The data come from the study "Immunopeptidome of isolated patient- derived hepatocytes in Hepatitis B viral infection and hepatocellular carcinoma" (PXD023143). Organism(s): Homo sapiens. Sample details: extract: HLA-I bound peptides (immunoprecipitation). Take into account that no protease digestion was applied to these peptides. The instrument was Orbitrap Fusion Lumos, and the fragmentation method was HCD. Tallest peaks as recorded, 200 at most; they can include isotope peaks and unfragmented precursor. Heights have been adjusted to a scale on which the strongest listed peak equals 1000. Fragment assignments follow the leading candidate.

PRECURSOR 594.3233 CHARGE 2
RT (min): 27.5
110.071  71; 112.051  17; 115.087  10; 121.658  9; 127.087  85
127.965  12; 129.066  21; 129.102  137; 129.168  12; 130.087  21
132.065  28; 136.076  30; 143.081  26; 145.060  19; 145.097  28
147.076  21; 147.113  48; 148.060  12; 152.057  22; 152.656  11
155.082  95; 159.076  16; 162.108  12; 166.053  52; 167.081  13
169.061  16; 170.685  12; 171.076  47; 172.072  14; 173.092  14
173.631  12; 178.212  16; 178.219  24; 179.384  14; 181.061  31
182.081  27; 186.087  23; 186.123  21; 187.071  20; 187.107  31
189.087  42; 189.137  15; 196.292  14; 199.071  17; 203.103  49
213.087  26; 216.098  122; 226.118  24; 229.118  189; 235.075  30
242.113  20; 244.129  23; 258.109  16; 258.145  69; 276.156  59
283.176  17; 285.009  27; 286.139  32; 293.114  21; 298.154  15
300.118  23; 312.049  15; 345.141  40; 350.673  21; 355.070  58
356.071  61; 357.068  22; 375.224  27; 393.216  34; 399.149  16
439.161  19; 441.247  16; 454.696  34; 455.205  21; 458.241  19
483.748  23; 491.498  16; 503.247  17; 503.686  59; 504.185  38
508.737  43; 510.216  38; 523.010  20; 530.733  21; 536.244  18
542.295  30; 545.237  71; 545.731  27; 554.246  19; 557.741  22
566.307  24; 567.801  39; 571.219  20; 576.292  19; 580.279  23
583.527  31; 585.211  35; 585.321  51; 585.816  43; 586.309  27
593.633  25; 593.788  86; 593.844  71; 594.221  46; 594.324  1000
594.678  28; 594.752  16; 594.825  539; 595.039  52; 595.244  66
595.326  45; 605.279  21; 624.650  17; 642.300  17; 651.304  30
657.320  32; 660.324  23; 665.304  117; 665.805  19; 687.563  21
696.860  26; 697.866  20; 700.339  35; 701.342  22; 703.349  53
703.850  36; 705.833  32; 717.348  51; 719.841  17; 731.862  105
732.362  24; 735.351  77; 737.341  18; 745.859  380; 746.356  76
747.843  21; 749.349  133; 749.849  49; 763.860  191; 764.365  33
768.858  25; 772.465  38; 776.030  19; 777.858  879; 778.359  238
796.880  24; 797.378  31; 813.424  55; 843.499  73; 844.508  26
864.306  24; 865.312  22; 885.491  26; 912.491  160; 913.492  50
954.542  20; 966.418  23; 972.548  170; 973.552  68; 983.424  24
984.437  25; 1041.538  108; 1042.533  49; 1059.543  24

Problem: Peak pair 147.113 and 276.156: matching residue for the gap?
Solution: They sit 129.043 apart, and that matches glutamate (E) (residue mass 129.043).

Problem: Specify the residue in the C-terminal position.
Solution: K = lysine.

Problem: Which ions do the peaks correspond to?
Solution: 129.10 [y1-H2O]; 130.09 [y1-NH3]; 147.11 [y1]; 199.07 [b2-NH3]; 216.10 [b2]; 258.15 [y2-H2O]; 276.16 [y2]; 345.14 [b3]; 350.67 [b6++]; 375.22 [y3]; 399.15 [b4-NH3]; 542.30 [y9-NH3++]; 585.32 [parent-H2O++]; 594.32 [parent++]; 594.83 [parent++ isotope]; 595.33 [parent++ 2nd isotope]; 700.34 [b6]; 701.34 [b6 isotope]; 772.47 [y6]; 813.42 [b7]; 843.50 [y7]; 844.51 [y7 isotope]; 912.49 [b8]; 913.49 [b8 isotope]; 954.54 [y8-H2O]; 972.55 [y8]; 973.55 [y8 isotope]; 1041.54 [b9]; 1042.53 [b9 isotope]

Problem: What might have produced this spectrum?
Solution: SQEAQRIVEK
Reliability: very strong, 99%

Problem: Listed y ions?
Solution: y1, y2, y3, y6, y7 and y8.

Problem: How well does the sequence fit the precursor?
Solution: Theory gives m/z 594.3226; the error is then +1.2 ppm.

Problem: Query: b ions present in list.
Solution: b2, b3, b6, b7, b8 and b9.

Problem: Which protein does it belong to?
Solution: Trifunctional enzyme subunit alpha, mitochondrial (HADHA, P40939), residues 120 to 129.